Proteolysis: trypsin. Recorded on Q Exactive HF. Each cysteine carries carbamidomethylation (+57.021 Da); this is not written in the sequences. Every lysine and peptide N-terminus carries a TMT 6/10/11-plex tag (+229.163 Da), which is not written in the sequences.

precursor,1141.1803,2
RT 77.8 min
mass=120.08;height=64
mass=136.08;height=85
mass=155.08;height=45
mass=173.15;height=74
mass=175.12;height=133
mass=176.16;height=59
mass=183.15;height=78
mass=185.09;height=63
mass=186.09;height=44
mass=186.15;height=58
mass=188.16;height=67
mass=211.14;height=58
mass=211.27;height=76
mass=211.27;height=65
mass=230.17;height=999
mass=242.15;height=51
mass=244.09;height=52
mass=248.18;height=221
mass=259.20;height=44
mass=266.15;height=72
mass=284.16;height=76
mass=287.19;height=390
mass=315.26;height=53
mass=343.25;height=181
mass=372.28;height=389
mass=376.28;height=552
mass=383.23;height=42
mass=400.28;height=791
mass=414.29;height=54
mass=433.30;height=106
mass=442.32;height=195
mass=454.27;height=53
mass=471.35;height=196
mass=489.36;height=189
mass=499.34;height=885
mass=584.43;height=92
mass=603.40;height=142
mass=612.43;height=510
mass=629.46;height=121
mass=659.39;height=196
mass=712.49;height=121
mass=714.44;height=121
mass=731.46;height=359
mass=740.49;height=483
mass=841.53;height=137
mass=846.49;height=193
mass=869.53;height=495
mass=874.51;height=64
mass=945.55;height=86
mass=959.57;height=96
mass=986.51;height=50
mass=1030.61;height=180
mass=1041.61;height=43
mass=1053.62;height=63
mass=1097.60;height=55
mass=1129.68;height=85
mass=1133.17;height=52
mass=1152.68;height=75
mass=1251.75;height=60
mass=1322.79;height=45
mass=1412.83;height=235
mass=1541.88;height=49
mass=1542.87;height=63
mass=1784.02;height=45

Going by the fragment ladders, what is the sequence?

The precursor ion (m/z 1141.1803, charge 2+) has a neutral mass of 2280.346 Da.

y ladder, read from the C-terminal end, beginning with water plus a proton (19.018):
y1 376.28: +357.26 = K(+229.16)
y2 489.36: +113.08 = L/I
y3 603.40: +114.04 = N
y4 731.46: +128.06 = Q
y5 846.49: +115.03 = D
y6 959.57: +113.08 = L/I
y7 1030.61: +71.04 = A
y8 1129.68: +99.07 = V
y? 1412.83: +283.15 = a gap that fits P + W (order open)
y? 1541.88: +129.05 = E
Final y -> MH+: 739.47 = a gap (residues unknown)

b ladder as read from the N-terminus, with a proton (1.007) as the base:
b1 287.19: +286.18 = G with the terminal +229.16
b2 400.28: +113.09 = L/I
b3 499.34: +99.06 = V
b4 612.43: +113.09 = L/I
b5 740.49: +128.06 = Q
b6 869.53: +129.04 = E
b8 1053.62: +184.09 = a gap that fits P + S (order open)
b9 1152.68: +99.06 = V
b10 1251.75: +99.07 = V
b11 1322.79: +71.04 = A

These singly charged ions give only part of the sequence: GLVLQE[gap 184.09]VVALDQNLK. Mass does not tell L from I, so L stands for either.

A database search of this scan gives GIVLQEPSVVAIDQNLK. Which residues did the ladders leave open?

184.09 Da is PS, whose residues add up to 184.085.
Whole peptide: calculated 2280.346 Da, measured 2280.346.

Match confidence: 99%
Fragment matches:
mz,ion
185.09,internal PS
230.17,whole tag
242.15,internal LQ
244.09,internal DQ
259.20,a1
266.15,internal PSV-H2O
284.16,internal PSV
287.19,b1
372.28,a2
376.28,y1
383.23,internal PSVV
400.28,b2
454.27,internal PSVVA
471.35,a3
489.36,y2
499.34,b3
584.43,a4
603.40,y3
612.43,b4
712.49,a5
714.44,y4-NH3
731.46,y4
740.49,b5
841.53,a6
846.49,y5
869.53,b6
959.57,y6
1030.61,y7
1053.62,b8
1129.68,y8
1152.68,b9
1251.75,b10
1322.79,b11
1412.83,y11
1541.88,y12
1542.87,y12 M+1